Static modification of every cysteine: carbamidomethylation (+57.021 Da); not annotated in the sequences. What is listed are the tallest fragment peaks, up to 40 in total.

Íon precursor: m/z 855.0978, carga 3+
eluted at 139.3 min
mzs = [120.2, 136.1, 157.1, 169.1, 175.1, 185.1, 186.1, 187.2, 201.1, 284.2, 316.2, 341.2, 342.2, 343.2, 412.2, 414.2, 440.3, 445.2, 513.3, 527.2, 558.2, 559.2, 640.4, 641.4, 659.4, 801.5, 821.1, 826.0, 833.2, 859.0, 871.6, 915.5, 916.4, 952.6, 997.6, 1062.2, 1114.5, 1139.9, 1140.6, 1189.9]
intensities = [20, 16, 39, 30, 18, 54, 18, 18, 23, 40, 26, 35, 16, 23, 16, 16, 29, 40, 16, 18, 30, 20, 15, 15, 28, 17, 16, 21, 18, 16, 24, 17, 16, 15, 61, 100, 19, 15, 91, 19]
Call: LAQQELRDWHGLGTSVMEISHR
Confidence: 90%
Close rivals: SPVGVEYDDTERLDDLVSAVNIR isolated at M+1 (5%)
Different peptides fit this precursor.
Mods: none | Elemental formula: C110H175N35O34S | Monoisotopic mass: 2562.2761 Da | Precursor mass error: -1.8 ppm | Share of listed intensity explained: 39% | Bonds covered: 7 of 21 | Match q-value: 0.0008 | Measured neutral mass: 2562.272 Da
Identified fragments (top candidate):
mz,ion
157.1,a2 or y1-H2O
175.1,y1
185.1,b2
641.4,y5
871.6,y7
997.6,y17++
1062.2,y18++
1140.6,b9
1189.9,y20++

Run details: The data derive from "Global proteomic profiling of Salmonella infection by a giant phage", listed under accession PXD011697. The sample was sourced from Salmonella phage SPN3US. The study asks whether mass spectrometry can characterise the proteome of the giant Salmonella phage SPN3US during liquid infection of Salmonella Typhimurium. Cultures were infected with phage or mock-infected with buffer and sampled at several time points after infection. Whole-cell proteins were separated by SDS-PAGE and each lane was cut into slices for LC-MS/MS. Recorded for this sample: material: cells; medium: M9CA medium with glucose. Protease used: trypsin. Instrument used: Orbitrap Fusion Lumos. Fragments were measured at unit resolution, so match them within 0.5 m/z.